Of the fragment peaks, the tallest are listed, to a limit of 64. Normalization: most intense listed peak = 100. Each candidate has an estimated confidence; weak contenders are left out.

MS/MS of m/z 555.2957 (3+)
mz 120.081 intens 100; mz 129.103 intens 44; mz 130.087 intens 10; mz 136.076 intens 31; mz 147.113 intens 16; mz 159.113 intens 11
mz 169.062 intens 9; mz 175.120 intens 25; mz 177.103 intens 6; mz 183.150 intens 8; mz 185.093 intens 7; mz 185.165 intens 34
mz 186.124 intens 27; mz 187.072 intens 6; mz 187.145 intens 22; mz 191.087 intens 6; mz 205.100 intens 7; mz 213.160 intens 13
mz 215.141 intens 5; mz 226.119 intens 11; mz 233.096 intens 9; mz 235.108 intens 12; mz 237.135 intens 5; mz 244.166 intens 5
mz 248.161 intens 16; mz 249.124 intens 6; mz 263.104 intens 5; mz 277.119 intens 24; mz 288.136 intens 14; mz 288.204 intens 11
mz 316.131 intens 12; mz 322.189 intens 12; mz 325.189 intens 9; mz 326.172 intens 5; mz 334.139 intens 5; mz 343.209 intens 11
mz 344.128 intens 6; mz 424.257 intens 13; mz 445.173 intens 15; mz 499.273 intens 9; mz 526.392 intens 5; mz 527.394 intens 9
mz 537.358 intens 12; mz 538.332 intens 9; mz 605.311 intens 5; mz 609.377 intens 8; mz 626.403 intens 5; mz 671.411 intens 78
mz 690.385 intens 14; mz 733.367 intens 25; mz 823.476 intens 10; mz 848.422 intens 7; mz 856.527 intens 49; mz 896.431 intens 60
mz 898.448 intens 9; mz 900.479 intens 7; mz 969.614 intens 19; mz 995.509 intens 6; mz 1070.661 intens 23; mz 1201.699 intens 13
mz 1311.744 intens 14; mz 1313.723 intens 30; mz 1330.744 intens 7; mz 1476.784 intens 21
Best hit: EGFEMTIGKPQVVTK
Assignment confidence: confident, 99%
Modified residues: none | Calculated mass: 1662.8651 Da | Mass error: +0.1 ppm | Intensity explained: 46% | Bonds covered: 9 of 14 | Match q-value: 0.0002 | Species: Streptomyces rimosus | Precursor neutral mass: 1662.865 Da
Assigned peaks:
147.113,y1
248.161,y2
671.411,y6
856.527,y8
969.614,y9
1070.661,y10
1201.699,y11
1330.744,y12
187.072,b2
334.139,b3
129.103,y1-H2O
130.087,y1-NH3
215.141,y4-NH3++
1313.723,y12-NH3
169.062,b2-H2O
316.131,b3-H2O
445.173,b4-H2O
325.189,internal PQV
424.257,internal PQVV
120.081,immonium F

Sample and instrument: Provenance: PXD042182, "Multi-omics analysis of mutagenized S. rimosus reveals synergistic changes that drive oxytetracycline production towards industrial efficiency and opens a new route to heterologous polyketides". The biological material was derived from Streptomyces rimosus subsp. rimosus. Protein cleavage by trypsin. Source instrument: Q Exactive HF. Note that fragments of known charge are reported as if singly charged.